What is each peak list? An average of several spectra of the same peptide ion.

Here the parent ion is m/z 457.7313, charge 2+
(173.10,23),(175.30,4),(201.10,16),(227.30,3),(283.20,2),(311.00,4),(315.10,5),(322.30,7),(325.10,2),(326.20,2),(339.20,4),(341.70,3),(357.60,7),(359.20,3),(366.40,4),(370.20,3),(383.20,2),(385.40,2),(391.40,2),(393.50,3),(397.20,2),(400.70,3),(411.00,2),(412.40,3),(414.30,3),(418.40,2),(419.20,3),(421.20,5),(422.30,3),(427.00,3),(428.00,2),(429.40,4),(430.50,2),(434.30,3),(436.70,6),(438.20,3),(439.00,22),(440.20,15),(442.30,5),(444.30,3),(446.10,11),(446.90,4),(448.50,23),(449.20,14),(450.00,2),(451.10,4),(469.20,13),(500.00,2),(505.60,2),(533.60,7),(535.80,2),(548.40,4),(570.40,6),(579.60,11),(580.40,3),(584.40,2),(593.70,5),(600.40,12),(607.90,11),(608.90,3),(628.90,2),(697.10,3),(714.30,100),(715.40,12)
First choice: SINMFFR
P(correct): 0.50
Other contenders: SLNMFFR - 0.50
Fragment assignments for the first candidate:
m/z 173.10: a2
m/z 201.10: b2
m/z 315.10: b3
m/z 322.30: y2
m/z 446.10: b4
m/z 448.50: prec-H2O 2+
m/z 469.20: y3
m/z 600.40: y4
m/z 714.30: y5
m/z 715.40: y5 iso1

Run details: Species sampled: Schizosaccharomyces pombe. Which fragmentation method? CID. Fragment tolerance: 0.5 m/z.